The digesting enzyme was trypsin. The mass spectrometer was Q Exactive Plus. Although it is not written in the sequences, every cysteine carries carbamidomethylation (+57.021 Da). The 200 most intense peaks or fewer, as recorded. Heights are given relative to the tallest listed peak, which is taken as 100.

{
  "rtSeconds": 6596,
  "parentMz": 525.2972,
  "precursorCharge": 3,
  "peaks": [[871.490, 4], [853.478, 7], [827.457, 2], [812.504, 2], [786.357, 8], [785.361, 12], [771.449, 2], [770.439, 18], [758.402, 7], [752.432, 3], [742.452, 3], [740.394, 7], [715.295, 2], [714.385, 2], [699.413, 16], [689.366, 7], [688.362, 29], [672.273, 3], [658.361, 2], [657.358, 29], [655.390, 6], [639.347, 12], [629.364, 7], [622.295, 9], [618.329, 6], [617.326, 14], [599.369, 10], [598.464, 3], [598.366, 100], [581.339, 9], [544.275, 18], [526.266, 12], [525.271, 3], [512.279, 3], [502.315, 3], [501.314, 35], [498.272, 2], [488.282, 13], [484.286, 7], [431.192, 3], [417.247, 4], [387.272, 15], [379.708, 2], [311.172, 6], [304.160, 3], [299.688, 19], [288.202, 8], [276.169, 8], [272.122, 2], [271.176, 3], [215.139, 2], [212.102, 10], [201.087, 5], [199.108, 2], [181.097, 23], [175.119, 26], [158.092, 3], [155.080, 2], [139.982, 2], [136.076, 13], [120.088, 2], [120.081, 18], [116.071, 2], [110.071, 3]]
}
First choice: GIPMYSIITPNVLR
Estimated confidence: secure
Modifications: none; Theoretical neutral mass: 1572.8698 Da; Measured neutral mass: 1572.870 Da
Fragment assignments:
| m/z | ion |
|---|---|
| 136.08 | imm. Y |
| 158.09 | y1-NH3 |
| 175.12 | y1 |
| 181.10 | internal-TP-H2O |
| 199.11 | internal-TP |
| 212.10 | internal-PN |
| 215.14 | internal-IT |
| 271.18 | y2-NH3 |
| 288.20 | y2 |
| 299.69 | y5++ |
| 311.17 | internal-PNV |
| 387.27 | y3 |
| 484.29 | y4-NH3 |
| 501.31 | y4 |
| 502.32 | y4 isotope |
| 581.34 | y5-NH3 |
| 598.37 | y5 |
| 599.37 | y5 isotope |
| 699.41 | y6 |
| 812.50 | y7 |